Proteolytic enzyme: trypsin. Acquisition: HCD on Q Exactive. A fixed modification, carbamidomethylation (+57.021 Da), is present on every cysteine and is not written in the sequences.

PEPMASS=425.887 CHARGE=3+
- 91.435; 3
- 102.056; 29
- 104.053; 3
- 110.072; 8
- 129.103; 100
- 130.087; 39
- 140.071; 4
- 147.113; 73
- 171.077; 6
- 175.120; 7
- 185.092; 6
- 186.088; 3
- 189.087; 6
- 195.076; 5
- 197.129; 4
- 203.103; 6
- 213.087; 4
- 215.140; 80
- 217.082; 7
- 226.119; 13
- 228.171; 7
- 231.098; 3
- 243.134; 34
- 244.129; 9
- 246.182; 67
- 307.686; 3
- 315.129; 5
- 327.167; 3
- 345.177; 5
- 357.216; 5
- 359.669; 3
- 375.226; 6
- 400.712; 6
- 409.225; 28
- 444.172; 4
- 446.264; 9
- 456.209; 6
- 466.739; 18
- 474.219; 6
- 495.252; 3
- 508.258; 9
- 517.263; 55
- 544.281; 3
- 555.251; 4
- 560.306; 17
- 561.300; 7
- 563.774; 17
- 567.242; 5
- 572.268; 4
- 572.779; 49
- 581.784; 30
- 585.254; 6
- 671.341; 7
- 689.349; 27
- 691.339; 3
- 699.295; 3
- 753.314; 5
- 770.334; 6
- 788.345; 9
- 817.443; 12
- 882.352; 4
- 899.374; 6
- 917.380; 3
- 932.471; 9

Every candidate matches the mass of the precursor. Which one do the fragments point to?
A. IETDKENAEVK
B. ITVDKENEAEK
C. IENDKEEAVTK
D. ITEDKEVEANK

A, i.e. IETDKENAEVK. Matched fragment ions of the b and y series: 14 for A, 4 for B, 4 for C and 11 for D.

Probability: 99%
Peak labels: [(147.113, "y1"), (246.182, "y2"), (375.226, "y3"), (446.264, "y4"), (560.306, "y5"), (689.349, "y6"), (345.177, "y6^2+"), (817.443, "y7"), (409.225, "y7^2+"), (932.471, "y8"), (466.739, "y8^2+"), (517.263, "y9^2+"), (581.784, "y10^2+"), (243.134, "b2"), (129.103, "y1-H2O"), (130.087, "y1-NH3"), (228.171, "y2-H2O"), (357.216, "y3-H2O"), (671.341, "y6-H2O"), (400.712, "y7-NH3^2+"), (508.258, "y9-H2O^2+"), (572.779, "y10-H2O^2+"), (215.140, "a2"), (186.088, "internal NA"), (189.087, "internal TD-CO"), (203.103, "internal ET-CO"), (213.087, "internal ET-H2O"), (217.082, "internal TD"), (231.098, "internal ET"), (244.129, "internal DK"), (315.129, "internal ENA"), (444.172, "internal ENAE"), (474.219, "internal ETDK"), (102.056, "imm E")]